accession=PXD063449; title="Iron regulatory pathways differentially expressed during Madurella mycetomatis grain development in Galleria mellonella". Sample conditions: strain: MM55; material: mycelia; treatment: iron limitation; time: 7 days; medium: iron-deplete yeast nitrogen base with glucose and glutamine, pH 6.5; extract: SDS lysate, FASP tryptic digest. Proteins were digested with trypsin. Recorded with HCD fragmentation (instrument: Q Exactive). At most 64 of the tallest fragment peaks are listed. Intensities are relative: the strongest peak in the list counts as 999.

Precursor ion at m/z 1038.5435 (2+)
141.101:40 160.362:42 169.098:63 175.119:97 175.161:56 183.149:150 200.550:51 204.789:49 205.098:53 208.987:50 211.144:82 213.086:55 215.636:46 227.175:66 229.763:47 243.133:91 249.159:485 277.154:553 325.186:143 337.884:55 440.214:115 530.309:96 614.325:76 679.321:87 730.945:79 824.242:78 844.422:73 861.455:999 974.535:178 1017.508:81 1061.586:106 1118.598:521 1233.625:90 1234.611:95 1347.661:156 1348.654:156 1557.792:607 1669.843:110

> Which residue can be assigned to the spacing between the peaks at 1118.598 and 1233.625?
The difference is 115.027, which corresponds to aspartate (D), residue mass 115.027.

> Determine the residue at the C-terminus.
Residue: arginine (R).

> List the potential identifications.
YLLEPLNDGSLPAYNIQR (very strong, 99%)

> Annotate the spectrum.
861.455 y7, 1557.792 y14, 277.154 b2, 1118.598 y10, 249.159 a2, 974.535 y8, 1348.654 y12 isotope, 1347.661 y12, 183.149 internal PL-CO, 325.186 internal PLN, 440.214 internal PLND, 1669.843 y15-NH3, 1061.586 y9, 175.119 y1, 530.309 y4, 243.133 internal LE, 1233.625 y11, 211.144 internal PL, 844.422 y7-NH3, 227.175 internal LL, 169.098 internal PA, 141.101 internal PA-CO

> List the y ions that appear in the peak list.
y1, y4, y7, y8, y9, y10, y11, y12 and y14.

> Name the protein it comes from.
Transcription factor iws-1 (MMYC01_210265, A0A175VNK8), residues 246 to 263.

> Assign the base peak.
The peak at m/z 861.455 belongs to y7, i.e. the last 7 residues (PAYNIQR), charge 1+.